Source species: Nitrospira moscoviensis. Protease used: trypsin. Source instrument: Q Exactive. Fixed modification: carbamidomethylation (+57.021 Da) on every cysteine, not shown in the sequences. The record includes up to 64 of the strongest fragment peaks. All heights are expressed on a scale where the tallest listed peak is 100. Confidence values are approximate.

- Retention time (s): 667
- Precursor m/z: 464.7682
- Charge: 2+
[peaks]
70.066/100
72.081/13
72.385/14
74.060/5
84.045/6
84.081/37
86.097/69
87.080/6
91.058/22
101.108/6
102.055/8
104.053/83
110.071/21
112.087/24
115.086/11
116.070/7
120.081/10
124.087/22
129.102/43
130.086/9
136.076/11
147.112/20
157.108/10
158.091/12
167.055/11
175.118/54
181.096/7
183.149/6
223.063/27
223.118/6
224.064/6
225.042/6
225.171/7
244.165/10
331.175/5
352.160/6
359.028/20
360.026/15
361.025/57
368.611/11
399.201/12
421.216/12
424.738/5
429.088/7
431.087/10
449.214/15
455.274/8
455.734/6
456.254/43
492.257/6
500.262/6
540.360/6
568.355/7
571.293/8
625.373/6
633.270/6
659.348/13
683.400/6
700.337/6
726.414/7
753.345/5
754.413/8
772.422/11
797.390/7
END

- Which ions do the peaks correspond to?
  175.118 y1 +R | 659.348 y6 | 772.422 y7 +L | 455.274 b4 | 568.355 b5 +L | 625.373 b6 +G | 754.413 b7 +E | 157.108 y1-H2O | 158.091 y1-NH3 | 540.360 a5 | 456.254 precursor-NH3 2+ | 84.045 Imm-E-H2O | 86.097 Imm-L/I | 102.055 Imm-E | 112.087 Imm-R-NH3

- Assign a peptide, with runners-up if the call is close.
  RLGQLGER
Conf.: almost certain

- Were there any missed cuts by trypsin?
  1: after R1.

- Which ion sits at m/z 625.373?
  m/z 625.373: b6, the first 6 residues (RLGQLG), charge 1+.